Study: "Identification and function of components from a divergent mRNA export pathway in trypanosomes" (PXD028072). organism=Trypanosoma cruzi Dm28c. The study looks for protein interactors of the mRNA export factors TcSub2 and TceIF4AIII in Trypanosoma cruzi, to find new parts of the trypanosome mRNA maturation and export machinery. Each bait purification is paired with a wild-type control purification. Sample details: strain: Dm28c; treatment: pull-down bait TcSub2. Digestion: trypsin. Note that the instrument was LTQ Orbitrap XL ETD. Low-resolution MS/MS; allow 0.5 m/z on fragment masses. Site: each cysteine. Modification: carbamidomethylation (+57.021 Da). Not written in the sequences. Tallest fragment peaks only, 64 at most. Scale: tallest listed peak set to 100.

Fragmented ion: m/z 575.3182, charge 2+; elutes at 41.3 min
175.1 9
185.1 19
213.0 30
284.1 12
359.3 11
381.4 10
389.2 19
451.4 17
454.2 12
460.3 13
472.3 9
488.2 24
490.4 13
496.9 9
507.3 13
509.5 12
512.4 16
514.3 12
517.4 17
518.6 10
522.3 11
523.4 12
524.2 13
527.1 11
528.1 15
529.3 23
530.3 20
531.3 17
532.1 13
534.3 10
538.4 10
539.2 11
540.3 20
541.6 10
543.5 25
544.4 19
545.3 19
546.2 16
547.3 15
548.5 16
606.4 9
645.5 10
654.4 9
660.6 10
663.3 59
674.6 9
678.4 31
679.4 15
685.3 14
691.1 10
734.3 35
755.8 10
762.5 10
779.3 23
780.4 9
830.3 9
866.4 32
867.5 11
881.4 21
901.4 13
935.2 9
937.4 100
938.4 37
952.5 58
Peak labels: 937.4 y9; 938.4 y9 M+1; 866.4 y8; 678.4 y6; 213.0 b2; 779.3 y7; 185.1 a2; 679.4 y6 M+1; 490.4 y4; 284.1 b3; 454.2 b5-18; 867.5 y8 M+1; 780.4 y7 M+1; 472.3 b5 or y4-18; 175.1 y1
Candidates, best first:
  LVASTTSMLAR 0.99
Elemental formula: C48H88N14O16S
Precursor mass error: -0.4 ppm
Intensity explained: 32%
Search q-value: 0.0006
From protein: Trans-splicing factor (TCDM_06801, V5BFW3)
Location: 290-300
Protein's organism: Trypanosoma cruzi
Neutral mass: 1148.622 Da